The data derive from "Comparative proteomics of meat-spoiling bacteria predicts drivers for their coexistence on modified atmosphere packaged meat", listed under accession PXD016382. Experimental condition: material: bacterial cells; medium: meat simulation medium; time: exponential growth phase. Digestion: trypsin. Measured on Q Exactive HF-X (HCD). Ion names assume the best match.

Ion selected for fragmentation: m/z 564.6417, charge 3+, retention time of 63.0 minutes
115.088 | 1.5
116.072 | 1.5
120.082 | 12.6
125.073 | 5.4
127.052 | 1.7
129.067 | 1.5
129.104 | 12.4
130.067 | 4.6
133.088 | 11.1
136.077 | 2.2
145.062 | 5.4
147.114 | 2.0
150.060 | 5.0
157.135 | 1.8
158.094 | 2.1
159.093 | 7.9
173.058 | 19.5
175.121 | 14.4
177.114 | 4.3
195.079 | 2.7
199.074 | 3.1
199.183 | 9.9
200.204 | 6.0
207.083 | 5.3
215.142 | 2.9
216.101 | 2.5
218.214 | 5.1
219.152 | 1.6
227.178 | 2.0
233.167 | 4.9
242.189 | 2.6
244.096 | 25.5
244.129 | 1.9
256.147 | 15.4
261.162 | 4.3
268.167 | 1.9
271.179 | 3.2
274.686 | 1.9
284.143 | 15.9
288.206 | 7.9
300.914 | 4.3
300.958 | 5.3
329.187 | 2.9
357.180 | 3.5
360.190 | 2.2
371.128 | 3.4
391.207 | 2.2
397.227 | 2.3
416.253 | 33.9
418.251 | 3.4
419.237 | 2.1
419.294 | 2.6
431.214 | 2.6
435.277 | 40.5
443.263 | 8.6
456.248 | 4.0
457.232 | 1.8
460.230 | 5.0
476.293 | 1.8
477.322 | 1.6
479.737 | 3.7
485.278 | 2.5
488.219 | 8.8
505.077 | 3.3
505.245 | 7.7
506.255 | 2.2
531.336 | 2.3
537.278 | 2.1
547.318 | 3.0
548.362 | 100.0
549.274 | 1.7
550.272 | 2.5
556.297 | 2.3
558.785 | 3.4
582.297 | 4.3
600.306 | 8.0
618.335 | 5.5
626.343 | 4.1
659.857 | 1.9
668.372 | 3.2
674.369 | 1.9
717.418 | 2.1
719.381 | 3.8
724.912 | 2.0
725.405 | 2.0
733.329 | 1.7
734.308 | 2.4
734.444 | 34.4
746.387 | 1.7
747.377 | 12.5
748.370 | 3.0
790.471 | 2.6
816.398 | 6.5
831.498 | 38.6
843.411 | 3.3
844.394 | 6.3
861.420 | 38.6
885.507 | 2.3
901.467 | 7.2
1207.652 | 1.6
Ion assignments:
120.082	immonium F
129.067	internal GA
145.062	a2
158.094	y1-NH3
159.093	immonium W
173.058	b2
175.121	y1
216.101	a3
233.167	internal LF-CO
242.189	internal IK
244.096	b3
256.147	internal PW-CO
261.162	internal LF
271.179	y2-NH3
274.686	y4²⁺
284.143	internal PW
288.206	y2
329.187	a4
357.180	b4
397.227	internal PWL
416.253	y6²⁺
418.251	y3-NH3
431.214	b8²⁺
435.277	y3
479.737	b9²⁺
485.278	b5
505.245	internal KDFN
531.336	y4-NH3
548.362	y4
582.297	b6-H2O
600.306	b6
659.857	y10-NH3²⁺
668.372	y10²⁺
717.418	y5-NH3
719.381	a7
724.912	y11²⁺
734.444	y5
747.377	b7
831.498	y6
843.411	b8-H2O
844.394	b8-NH3
861.420	b8
Suggested sequence: DGAIKDFNPWLFLR
Match confidence: near certain, 99%
Modified residues: none | Elemental formula: C81H118N20O20 | Matched intensity: 71% | Stretches of unproven order: D1-G2